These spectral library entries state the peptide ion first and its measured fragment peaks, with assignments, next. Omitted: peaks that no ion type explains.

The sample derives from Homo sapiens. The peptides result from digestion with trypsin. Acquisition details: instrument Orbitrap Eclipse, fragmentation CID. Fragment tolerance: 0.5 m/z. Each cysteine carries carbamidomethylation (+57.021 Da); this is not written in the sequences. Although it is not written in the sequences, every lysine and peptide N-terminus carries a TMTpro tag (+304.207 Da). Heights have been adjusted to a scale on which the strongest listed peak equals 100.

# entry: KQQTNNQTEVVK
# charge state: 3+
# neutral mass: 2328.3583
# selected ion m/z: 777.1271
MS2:
[451.30:56.73] "y1+";[550.40:60.78] "y2+";[551.49:18.08] "y2+ 13C"
[604.94:32.14] "b5++";[662.05:37.86] "b6++";[717.09:11.24] "b7-H2O++"
[726.01:89.80] "b7++";[767.63:11.46] "b8-H2O++";[832.09:17.33] "b9-H2O++"
[841.11:94.53] "b9++";[879.52:43.06] "y5+";[881.76:15.79] "b10-H2O++"
[890.69:100.00] "b10++";[940.18:62.00] "b11++";[1076.67:22.78] "b4-H2O+"
Confidence: almost certain

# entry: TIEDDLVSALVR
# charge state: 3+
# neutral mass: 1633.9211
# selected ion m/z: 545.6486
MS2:
[175.11:7.90] "y1+";[274.19:15.91] "y2+";[322.82:7.91] "y6++"
[387.30:21.62] "y3+";[458.34:27.85] "y4+";[496.28:100.00] "b6++"
[501.34:12.92] "b2-H2O+";[589.39:45.66] "b8++";[644.42:53.21] "y6+"
[645.45:13.17] "y6+ 13C";[648.41:7.01] "b3+";[681.52:46.94] "b10++"
[731.01:36.20] "b11++";[878.44:47.66] "b5+";[879.46:10.96] "b5+ 13C"
[991.51:28.63] "b6+";[992.50:6.51] "b6+ 13C"
Confidence: almost certain

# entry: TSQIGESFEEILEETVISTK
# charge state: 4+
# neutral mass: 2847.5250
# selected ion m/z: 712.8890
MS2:
[451.31:89.36] "y1+";[452.29:15.99] "y1+ 13C";[552.37:35.89] "y2+"
[553.30:11.69] "y2+ 13C";[603.29:18.02] "b3-H2O+";[605.93:43.36] "y8++"
[621.34:34.72] "b3+";[622.48:16.97] "b3+ 13C";[639.40:48.12] "y3+"
[640.39:12.49] "y3+ 13C";[662.59:34.25] "y9++";[734.37:26.22] "b4+ or y4-H2O+"
[752.43:19.73] "y4+";[763.52:90.87] "b11++";[820.06:100.00] "b12++"
[848.45:18.51] "y12++";[884.60:26.27] "b13++";[920.48:17.22] "b6+"
[921.63:19.62] "y13++";[965.16:11.23] "y14++";[999.68:15.44] "b15++"
[1040.23:40.11] "b16-H2O++";[1049.19:11.91] "b16++ or y16-H2O++";[1058.10:11.80] "y16++"
[1105.77:16.54] "b17++ or y17-H2O++"
Confidence: almost certain